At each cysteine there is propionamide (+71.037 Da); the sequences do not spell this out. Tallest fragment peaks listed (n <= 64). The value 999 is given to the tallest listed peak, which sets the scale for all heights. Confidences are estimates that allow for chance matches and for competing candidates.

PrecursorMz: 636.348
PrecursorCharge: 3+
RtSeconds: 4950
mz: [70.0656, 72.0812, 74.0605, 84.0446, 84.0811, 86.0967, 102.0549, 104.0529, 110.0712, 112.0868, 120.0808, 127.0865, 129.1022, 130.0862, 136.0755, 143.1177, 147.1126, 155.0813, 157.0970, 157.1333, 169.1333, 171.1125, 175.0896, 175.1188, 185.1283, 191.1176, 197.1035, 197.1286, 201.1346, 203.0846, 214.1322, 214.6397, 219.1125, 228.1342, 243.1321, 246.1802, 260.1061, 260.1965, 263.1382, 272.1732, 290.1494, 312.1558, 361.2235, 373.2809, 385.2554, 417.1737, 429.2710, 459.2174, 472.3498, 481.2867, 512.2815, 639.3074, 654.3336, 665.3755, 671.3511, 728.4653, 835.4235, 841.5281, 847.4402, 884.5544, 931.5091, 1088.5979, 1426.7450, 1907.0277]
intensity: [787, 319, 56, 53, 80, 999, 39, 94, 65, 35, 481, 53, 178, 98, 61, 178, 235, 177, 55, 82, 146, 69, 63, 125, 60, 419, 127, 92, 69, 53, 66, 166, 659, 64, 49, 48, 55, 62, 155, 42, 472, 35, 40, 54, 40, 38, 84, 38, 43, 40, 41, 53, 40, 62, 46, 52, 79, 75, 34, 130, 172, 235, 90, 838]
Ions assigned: 175.1188 = y1, 272.1732 = y2, 214.6397 = y3^2, 671.3511 = y6, 931.5091 = y8, 1426.7450 = y13, 847.4402 = y16^2, 214.1322 = b2, 481.2867 = b5, 665.3755 = b7, 654.3336 = y6-NH3, 197.1035 = b2-NH3, 1907.0277 = precursor, 312.1558 = int. PVD, 70.0656 = immonium P, 72.0812 = immonium V, 86.0967 = immonium L/I, 112.0868 = immonium R-NH3, 120.0808 = immonium F
Top candidate: GRPGLPSPVDFLAGDRPR - 90%
Mods: none | Measured neutral mass: 1906.022 Da | Residues the ladder does not order: G1-R2, P3-L5, P6-S7, P8-D10, F11-L12, A13-D15
Likely interfering peptide: AFAVGVQQVLLK, charge 2, m/z 636.89; its peaks: 147.1126 = y1, 219.1125 = b2, 260.1965 = y2, 290.1494 = b3, 373.2809 = y3, 472.3498 = y4, 728.4653 = y6, 884.5544 = y8

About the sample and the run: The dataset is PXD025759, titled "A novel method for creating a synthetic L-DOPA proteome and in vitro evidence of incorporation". In terms of species, the sample is from Homo sapiens. Experimental condition: strain: SH-SY5Y; material: cell lysate tryptic digest (pooled, untreated cells); treatment: none (unconverted control digest); dose: none. Proteolysis was carried out with trypsin. Spectrometer: Q Exactive.